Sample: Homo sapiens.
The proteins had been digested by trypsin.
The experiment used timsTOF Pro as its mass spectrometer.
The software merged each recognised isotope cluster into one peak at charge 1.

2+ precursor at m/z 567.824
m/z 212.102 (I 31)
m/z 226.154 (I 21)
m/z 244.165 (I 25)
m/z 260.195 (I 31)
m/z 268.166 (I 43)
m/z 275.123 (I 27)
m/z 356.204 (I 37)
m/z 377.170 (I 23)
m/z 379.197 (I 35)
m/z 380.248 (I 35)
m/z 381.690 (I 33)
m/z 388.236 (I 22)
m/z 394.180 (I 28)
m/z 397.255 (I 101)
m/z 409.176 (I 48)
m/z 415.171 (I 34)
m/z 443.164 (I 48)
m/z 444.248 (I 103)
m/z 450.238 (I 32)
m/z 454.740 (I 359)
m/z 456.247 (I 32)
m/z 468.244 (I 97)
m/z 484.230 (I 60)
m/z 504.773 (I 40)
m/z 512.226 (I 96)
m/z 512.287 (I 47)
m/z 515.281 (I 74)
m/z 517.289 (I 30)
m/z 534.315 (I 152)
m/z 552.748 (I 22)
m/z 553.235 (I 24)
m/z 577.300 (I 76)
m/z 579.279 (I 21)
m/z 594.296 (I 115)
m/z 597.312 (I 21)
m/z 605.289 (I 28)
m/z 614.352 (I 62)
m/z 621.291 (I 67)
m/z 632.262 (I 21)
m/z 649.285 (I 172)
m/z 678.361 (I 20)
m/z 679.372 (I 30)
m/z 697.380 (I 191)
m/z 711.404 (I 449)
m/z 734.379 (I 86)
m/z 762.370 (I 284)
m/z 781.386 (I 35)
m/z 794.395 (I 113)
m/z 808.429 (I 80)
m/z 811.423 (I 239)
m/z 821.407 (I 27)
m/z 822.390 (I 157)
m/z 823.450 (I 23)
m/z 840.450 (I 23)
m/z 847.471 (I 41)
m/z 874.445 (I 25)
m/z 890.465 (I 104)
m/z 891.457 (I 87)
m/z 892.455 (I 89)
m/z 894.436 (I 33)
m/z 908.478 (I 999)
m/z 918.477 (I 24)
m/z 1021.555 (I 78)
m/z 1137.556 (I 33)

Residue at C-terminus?
K = lysine.

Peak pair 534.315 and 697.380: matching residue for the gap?
Between the peaks lies a gap of 163.065, matching tyrosine (Y), for which the residue mass is 163.063.

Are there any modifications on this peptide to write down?
No modification to report.

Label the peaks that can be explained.
212.102 internal PN, 260.195 y2, 275.123 internal HH, 397.255 y3, 415.171 internal NYH, 454.740 y7^2, 512.226 internal PNYH, 517.289 y4-17, 534.315 y4, 649.285 internal PNYHH, 697.380 y5, 762.370 internal PNYHHL, 794.395 y6-17, 811.423 y6, 891.457 y7-17, 892.455 y7-17 isotope, 908.478 y7, 1021.555 y8

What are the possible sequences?
  ILPNYHHLK | 99%

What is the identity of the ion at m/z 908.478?
m/z 908.478 corresponds to y7, i.e. the last 7 residues (PNYHHLK), charge 1+.